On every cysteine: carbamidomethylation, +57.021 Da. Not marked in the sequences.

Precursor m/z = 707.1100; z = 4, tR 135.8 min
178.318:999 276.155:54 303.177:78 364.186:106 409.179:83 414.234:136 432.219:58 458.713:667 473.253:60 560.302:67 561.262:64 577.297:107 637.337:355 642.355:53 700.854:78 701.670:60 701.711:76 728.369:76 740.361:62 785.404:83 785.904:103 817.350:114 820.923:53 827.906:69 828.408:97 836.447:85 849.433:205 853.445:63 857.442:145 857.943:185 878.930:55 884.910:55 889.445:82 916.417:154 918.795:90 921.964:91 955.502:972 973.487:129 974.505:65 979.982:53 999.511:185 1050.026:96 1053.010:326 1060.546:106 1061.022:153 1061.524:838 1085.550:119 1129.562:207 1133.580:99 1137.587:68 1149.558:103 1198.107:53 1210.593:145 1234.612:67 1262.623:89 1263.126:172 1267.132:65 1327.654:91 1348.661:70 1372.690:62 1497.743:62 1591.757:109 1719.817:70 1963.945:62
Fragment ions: y15²⁺ at 857.44, y17²⁺ +PV at 955.50, y17³⁺ at 637.34, z13²⁺ at 728.37, z15²⁺ +LE at 849.43, z21²⁺ at 1133.58, z22²⁺ +E at 1198.11, z23²⁺ +E at 1262.62, b7 at 817.35, b7²⁺ at 409.18, b8 +V at 916.42, b8²⁺ at 458.71, c2 +RE at 303.18, c3 +E at 432.22, c4 +E at 561.26, c10 at 1129.56, c16²⁺ at 878.93, c22²⁺ at 1210.59, c23²⁺ +L at 1267.13, c24²⁺ +Y at 1348.66, y15²⁺ isotope at 857.94, z23²⁺ isotope at 1263.13
Call: REEEAAMVPVLEQADALLDQGHLYK
Confidence: very high
Molecular formula: C123H197N33O41S; Monoisotopic mass: 2824.4065 Da; Bond coverage: 11 of 24; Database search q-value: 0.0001; Residues whose order the peaks leave open: R1-E2, A5-M7, P9-V10, L11-E12, Q13-A16, L17-H22

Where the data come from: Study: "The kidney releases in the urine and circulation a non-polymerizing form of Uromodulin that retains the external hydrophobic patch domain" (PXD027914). Conditions of this sample: organism: Homo sapiens; method: Orbitrap Fusion Lumos, trypsin digest, EThcD. Digestion protease: trypsin. Fragmentation used: EThcD.